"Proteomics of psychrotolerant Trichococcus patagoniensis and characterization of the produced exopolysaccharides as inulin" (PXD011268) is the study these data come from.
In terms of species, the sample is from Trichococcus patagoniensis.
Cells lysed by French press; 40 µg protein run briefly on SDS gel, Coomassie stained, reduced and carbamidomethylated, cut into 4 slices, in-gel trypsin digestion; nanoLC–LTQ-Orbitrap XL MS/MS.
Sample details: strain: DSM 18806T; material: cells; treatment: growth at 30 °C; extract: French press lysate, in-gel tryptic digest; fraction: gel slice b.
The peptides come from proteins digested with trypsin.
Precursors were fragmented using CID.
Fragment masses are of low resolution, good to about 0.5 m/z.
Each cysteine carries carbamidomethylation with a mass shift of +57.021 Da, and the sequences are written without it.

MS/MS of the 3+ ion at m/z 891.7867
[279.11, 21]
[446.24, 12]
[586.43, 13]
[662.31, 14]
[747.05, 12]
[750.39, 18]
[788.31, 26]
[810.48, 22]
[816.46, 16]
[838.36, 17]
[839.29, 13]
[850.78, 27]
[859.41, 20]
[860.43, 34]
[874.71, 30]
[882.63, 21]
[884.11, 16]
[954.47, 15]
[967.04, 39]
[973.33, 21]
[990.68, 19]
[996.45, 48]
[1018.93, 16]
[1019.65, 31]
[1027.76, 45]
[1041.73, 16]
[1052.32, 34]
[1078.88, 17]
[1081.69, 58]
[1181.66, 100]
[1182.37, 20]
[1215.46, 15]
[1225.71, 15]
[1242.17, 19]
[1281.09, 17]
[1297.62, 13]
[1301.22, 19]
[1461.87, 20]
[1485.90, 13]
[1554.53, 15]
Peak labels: 446.24 [b9^2+]; 1027.76 [y19^2+]; 1078.88 [y20^2+]; 1081.69 [b21^2+]; 1181.66 [b23^2+]
Candidates:
* YAALVTSANTGGVLKTPEEIFAEYE [tentative, 60%]
* something else [tentative, 40%]